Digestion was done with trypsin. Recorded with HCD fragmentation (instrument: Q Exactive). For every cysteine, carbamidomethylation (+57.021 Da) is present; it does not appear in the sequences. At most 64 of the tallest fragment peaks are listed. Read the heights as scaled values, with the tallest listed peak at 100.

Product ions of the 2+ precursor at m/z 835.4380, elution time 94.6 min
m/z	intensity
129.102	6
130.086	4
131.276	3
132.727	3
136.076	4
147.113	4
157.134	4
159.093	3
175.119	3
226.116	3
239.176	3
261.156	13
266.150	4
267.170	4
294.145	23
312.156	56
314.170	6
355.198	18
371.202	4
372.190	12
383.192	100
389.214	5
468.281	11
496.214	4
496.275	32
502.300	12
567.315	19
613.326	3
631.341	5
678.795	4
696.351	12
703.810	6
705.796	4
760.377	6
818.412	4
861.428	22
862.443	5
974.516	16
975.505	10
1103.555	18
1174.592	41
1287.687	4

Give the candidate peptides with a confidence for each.
(-17.03)-QTVAIAELTEELQNK
How sure: 0.99

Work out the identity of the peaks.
{"y1": 147.11, "y2": 261.16, "y3": 389.21, "y4": 502.30, "y5": 631.34, "y6": 760.38, "y7": 861.43, "y8": 974.52, "y9": 1103.56, "y10": 1174.59, "y11": 1287.69, "b3": 312.16, "b4": 383.19, "b5": 496.28, "b6": 567.32, "b7": 696.35, "y1-H2O": 129.10, "y1-NH3": 130.09, "y3-H2O": 371.20, "y3-NH3": 372.19, "y5-H2O": 613.33, "b3-H2O": 294.15, "a4": 355.20, "a5": 468.28, "int. IAE": 314.17}

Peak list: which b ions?
b3, b4, b5, b6 and b7.

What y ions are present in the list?
y1, y2, y3, y4, y5, y6, y7, y8, y9, y10 and y11.

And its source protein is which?
cGMP-dependent protein kinase 2 (PRKG2, Q13237, Homo sapiens), residues 61 to 75.

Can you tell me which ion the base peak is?
The peak at m/z 383.192 is b4: the first 4 residues (QTVA), charge 1+.